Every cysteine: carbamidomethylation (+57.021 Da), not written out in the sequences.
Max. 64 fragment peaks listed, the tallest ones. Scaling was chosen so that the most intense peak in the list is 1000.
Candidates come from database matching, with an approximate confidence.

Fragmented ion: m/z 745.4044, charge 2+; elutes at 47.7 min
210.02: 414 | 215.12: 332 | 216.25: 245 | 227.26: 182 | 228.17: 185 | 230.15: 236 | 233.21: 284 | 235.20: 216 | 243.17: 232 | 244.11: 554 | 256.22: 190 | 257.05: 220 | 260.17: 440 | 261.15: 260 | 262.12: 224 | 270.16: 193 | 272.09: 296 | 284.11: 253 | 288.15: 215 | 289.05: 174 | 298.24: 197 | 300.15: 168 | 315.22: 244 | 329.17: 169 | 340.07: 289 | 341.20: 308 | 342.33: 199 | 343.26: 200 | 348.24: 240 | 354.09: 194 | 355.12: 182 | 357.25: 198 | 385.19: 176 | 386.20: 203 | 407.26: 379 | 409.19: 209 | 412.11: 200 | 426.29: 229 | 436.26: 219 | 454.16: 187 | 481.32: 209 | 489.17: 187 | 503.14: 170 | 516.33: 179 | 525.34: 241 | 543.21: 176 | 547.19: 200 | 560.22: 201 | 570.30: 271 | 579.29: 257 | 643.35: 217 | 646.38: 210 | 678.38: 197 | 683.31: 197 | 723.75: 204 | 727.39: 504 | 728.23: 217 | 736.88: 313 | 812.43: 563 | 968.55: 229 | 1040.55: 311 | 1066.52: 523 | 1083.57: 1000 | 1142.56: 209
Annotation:
y2	260.17
y3	407.26
y5	579.29
y6	678.38
b2	329.17
b4	570.30
b5	683.31
b6	812.43
b8	968.55
b9	1083.57
y2-NH3	243.17
b9-NH3	1066.52
precursor-H2O^2	736.88
Candidate peptides:
1. (carb)-REQLLEVGDFLK (prob. 0.55)
Neutral mass: 1488.794 Da

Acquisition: The protease here was trypsin. Fragmentation type: HCD. Fragment tolerance: 0.5 m/z.